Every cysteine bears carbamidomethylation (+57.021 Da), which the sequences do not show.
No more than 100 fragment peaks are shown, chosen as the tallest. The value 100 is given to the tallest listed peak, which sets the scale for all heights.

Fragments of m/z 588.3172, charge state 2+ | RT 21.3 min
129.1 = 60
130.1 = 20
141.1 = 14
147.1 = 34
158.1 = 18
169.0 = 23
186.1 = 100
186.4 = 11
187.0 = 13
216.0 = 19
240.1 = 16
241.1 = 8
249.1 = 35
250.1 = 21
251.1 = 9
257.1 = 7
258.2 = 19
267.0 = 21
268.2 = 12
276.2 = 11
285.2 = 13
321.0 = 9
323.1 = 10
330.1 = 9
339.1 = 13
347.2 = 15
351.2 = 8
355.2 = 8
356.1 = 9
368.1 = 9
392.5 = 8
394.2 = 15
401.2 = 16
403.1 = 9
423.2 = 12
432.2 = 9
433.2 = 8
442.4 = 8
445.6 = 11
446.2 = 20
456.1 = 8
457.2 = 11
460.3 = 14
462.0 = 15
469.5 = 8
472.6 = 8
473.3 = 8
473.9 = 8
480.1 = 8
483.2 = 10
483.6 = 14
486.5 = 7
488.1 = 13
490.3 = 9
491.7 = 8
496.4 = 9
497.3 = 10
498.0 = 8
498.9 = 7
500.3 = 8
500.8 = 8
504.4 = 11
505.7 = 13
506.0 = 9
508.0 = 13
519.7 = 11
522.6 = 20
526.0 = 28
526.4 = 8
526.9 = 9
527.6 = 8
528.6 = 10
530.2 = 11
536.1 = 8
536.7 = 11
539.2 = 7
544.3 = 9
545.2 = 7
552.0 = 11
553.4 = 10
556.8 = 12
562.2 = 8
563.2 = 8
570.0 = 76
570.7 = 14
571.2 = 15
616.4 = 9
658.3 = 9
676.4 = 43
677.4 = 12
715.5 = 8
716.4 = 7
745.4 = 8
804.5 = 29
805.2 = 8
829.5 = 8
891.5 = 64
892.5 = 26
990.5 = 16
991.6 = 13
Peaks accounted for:
129.1 y1-18
147.1 y1
158.1 a2
169.0 b2-17
186.1 b2
257.1 a3
258.2 y2-18
267.0 b3-18
276.2 y2
285.2 b3
347.2 y3
355.2 b4-17
460.3 y4
483.2 b5-17
500.3 b5
676.4 y6
677.4 y6 iso1
804.5 y7
829.5 b8
891.5 y8
892.5 y8 iso1
990.5 y9
991.6 y9 iso1
Plausible peptides:
* ANVSKSELAEK (confidence 99%)
Formula: C49H86N14O19
Monoisotopic mass: 1174.6194 Da
Bonds covered: 8 of 10
Source protein: 40S ribosomal protein S24 (CHLRE_10g456200v5, A8I0I1)
Residues: 34-44
Measured neutral mass: 1174.620 Da
Order not fixed by the main ion series: A1-N2, S6-E7

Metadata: The sample is from Chlamydomonas reinhardtii. Cryo-ground cells, digitonin solubilization, anti-FLAG magnetic bead pull-down with 3xFLAG peptide elution, short SDS-PAGE, in-gel trypsin digestion; nanoLC C18 30-min gradient, Orbitrap Fusion Lumos DDA positive mode, HCD ion-trap MS2. Sample conditions: material: cells; genotype: expressing Venus-3xFLAG-tagged chloroplast protein; treatment: anti-FLAG affinity purification; medium: TP medium, air bubbling, 150 umol photons m-2 s-1 light; extract: FLAG pull-down eluate, in-gel tryptic digest. Cleaved with trypsin. Spectra were acquired on Orbitrap Fusion Lumos. Expect fragment mass errors of up to 0.5 m/z.